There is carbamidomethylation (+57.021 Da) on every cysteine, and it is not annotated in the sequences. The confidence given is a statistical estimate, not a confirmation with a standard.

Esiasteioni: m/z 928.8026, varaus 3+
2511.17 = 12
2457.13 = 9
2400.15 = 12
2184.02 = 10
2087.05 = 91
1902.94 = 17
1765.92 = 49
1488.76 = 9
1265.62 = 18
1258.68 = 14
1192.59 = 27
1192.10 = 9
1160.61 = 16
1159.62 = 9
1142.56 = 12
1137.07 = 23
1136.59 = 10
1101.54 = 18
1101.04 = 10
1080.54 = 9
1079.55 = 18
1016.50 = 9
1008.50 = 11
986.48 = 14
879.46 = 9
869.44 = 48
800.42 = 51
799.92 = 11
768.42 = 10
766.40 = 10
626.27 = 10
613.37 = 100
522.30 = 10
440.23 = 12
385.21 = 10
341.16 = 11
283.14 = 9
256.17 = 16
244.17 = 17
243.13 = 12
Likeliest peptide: AALEQANPSHPFLTDLAEKNDLFDK
P(correct): 90%
Chemical formula: C124H190N32O41
Calculated mass: 2783.3766 Da
Precursor mass error: +3.4 ppm
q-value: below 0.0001
Protein: Coatomer subunit epsilon (SMACR_02690, A0A8S9A5W7)
Species: Sordaria macrospora
Order taken from the database: A1-L3, P8-S9, P11-L16, K19-D21, L22-K25
Explained peaks:
* 243.13 = internal LE
* 256.17 = b3
* 283.14 = internal ANP
* 385.21 = b4
* 440.23 = y7²⁺
* 522.30 = y4
* 879.46 = y7
* 986.48 = y17-H2O²⁺
* 1008.50 = y8
* 1079.55 = y9
* 1101.04 = y19²⁺
* 1101.54 = y19²⁺ M+1
* 1136.59 = y20²⁺
* 1192.10 = y21-NH3²⁺
* 1765.92 = y15
* 1902.94 = y16
* 2087.05 = y18
* 2184.02 = y19-NH3
* 2400.15 = y21
* 2511.17 = y22-H2O

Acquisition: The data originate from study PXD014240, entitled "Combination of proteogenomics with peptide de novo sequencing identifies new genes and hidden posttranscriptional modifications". The sample was sourced from Sordaria macrospora. Experimental condition: strain: R19027 (wild type); genotype: wild type; genome: PRJNA391581; material: mycelium; time: 7 days; medium: BMM liquid medium; method: trypsin digestion, pH 8. Digest: trypsin.